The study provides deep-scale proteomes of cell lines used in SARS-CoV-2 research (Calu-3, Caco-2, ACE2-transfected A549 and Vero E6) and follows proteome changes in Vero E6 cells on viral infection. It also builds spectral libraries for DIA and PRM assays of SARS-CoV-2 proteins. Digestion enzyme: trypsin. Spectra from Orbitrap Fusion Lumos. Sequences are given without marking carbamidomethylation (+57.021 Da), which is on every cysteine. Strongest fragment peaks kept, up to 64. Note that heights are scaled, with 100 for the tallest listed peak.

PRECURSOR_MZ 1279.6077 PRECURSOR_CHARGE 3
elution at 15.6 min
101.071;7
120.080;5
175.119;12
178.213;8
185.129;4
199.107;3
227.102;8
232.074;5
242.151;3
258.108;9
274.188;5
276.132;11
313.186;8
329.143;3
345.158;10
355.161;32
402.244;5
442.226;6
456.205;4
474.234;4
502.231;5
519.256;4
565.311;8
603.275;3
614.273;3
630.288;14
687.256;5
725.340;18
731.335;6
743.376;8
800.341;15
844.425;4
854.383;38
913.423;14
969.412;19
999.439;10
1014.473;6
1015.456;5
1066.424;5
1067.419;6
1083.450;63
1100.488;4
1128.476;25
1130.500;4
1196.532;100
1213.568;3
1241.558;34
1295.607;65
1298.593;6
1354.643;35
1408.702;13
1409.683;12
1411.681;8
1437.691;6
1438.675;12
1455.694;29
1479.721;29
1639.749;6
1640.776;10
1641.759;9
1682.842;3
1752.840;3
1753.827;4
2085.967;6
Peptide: LAQEPCYHEIITPEQFQLCALVINDECYQVR
How sure: firm
Molecular formula: C168H258N44O53S3 | Precursor mass error: +0.1 ppm | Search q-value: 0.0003 | Precursor neutral mass: 3835.801 Da
Ion assignments:
101.071;7 Q immonium
120.080;5 F immonium
175.119;12 y1
178.213;8 n/a
185.129;4 b2
199.107;3 internal-TP
227.102;8 internal-EP
232.074;5 internal-CA
242.151;3 internal-QL
258.108;9 internal-QE
274.188;5 y2
276.132;11 internal-QF
313.186;8 b3
329.143;3 internal-AQE
345.158;10 internal-LCA
355.161;32 internal-QEP
402.244;5 y3
442.226;6 b4
456.205;4 internal-TPEQ
474.234;4 n/a
502.231;5 internal-PEQF
519.256;4 n/a
565.311;8 y4
603.275;3 n/a
614.273;3 n/a
630.288;14 internal-PEQFQ
687.256;5 internal-PCYHE
725.340;18 y5
731.335;6 n/a
743.376;8 internal-PEQFQL
800.341;15 internal-PCYHEI
844.425;4 n/a
854.383;38 y6
913.423;14 n/a
969.412;19 y7
999.439;10 b8
1014.473;6 y16²⁺
1015.456;5 n/a
1066.424;5 y8-NH3
1067.419;6 y8-NH3+i
1083.450;63 y8
1100.488;4 a9
1128.476;25 b9
1130.500;4 n/a
1196.532;100 y9
1213.568;3 a10
1241.558;34 b10
1295.607;65 y10
1298.593;6 n/a
1354.643;35 b11
1408.702;13 y11
1409.683;12 n/a
1411.681;8 n/a
1437.691;6 b12-H2O
1438.675;12 b12-NH3
1455.694;29 b12
1479.721;29 y12
1639.749;6 y13
1640.776;10 y26-H2O²⁺
1641.759;9 n/a
1682.842;3 n/a
1752.840;3 y14
1753.827;4 y28-H2O²⁺
2085.967;6 n/a